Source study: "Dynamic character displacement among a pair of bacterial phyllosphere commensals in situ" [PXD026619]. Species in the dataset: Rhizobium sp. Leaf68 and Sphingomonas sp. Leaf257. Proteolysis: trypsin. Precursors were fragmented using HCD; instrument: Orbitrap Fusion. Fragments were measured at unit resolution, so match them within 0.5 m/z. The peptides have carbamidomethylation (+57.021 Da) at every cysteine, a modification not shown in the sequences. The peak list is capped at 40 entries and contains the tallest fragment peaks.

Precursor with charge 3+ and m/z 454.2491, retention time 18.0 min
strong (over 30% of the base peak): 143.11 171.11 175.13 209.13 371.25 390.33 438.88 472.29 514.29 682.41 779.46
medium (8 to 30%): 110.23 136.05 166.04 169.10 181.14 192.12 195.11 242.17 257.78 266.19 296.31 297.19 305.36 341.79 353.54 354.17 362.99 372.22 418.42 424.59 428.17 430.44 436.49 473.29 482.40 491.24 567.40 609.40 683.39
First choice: AIDANPPPAPGGKR (high)
PTMs: none
Chemical formula: C59H97N19O18
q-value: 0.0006
Protein match: GTPase Der (der, A0A7Y7QU53)
Position in protein: 379-392
Measured neutral mass: 1359.725 Da
Order taken from the database: A1-A4, P8-A9, G11-K13
Ions assigned: y1 at 175.13 | y4++ at 209.13 | y5 at 514.29 | y5++ at 257.78 | y7 at 682.41 | y7++ at 341.79 | y8 at 779.46 | y8++ at 390.33 | y9++ at 438.88 | b4 at 371.25 | y6-H2O at 567.40 | b4 isotope at 372.22 | y7 isotope at 683.39